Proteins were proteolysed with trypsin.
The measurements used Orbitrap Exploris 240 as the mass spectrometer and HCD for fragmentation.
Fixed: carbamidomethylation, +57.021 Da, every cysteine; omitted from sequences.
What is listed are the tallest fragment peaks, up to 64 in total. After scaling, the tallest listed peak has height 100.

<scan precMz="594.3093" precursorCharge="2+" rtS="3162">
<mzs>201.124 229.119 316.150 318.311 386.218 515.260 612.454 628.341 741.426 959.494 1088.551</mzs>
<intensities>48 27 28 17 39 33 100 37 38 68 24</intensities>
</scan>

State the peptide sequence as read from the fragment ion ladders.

The precursor ion at m/z 594.3093 carries charge 2+, so its neutral mass is 1186.604 Da.

y ladder, read from the C-terminal end, beginning with water plus a proton (19.018):
y? 386.218: +367.200 = a gap (residues unknown)
y? 515.260: +129.042 = E
y? 628.341: +113.081 = L/I
y? 741.426: +113.085 = L/I
y? 959.494: +218.068 = a gap that may be A + M(+15.99), or M + S (this step gives no order)
y? 1088.551: +129.057 = E
End of the y ladder to MH+: 99.06 = V

b-ion series, N-terminus onward, starting at 1.007 (a proton):
b2 229.119: +228.112 = a gap that may be D + L/I, or E + V, or M + P (this step gives no order)
b3 316.150: +87.031 = S

From b 316.150, y 741.426 and the neutral mass: 131.04 = M

Combined: VESMLLE[367.200 Da]. These steps give only the mass of each gap. L stands for leucine or isoleucine, which have the same mass.

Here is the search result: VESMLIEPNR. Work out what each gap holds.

367.200 Da is PNR, whose residues add up to 367.197.
Whole peptide: calculated 1186.602 Da, measured 1186.604.

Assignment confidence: secure, 99%
Matched peaks:
a2+	201.12
b2+	229.12
b3+	316.15
y3+	386.22
y4+	515.26
y5+	628.34
y6+	741.43
y8+	959.49
y9+	1088.55